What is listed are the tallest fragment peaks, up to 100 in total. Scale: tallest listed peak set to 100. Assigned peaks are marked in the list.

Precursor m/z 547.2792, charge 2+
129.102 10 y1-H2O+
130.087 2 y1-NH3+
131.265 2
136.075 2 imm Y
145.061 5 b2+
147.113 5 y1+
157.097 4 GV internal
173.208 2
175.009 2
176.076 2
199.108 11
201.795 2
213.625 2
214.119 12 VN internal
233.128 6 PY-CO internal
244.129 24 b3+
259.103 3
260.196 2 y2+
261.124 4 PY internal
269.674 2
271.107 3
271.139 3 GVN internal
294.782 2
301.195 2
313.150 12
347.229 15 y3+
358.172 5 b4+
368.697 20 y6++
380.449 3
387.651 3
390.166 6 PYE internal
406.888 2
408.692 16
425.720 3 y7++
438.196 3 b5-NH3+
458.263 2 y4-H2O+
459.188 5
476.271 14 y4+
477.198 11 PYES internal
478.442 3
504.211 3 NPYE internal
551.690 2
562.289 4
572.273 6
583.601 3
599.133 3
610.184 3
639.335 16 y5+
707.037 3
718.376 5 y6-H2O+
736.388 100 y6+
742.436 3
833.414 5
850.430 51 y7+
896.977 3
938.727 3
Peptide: SGVNPYESLK
Estimated confidence: high, 99%
Mods: none | Theoretical neutral mass: 1092.5451 Da | Mass error: -1.2 ppm | Matched intensity: 74% | Cleavages seen: 8 of 9 | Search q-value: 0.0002 | Protein: CARDB domain-containing protein (THSYN_09635, A0A2K8UGR2) | Species: Candidatus Thiodictyon | Observed mass: 1092.544 Da

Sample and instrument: This sample is of Candidatus Thiodictyon syntrophicum str. Cad16 origin. Purple sulfur bacterium str. Cad16T cultures were incubated in dialysis bags in the Lake Cadagno chemocline for three months. Samples were taken during day (light) and night (dark) to compare the proteome by label-free quantitative proteomics. The sample: strain: Cad16T; genome: GCA_002813775.1; material: cells from in situ dialysis bag culture; medium: autotrophic Pfennig's medium II; setting: Lake Cadagno chemocline, in situ. Digestion protease: trypsin. MS/MS on Q Exactive, fragmentation by HCD.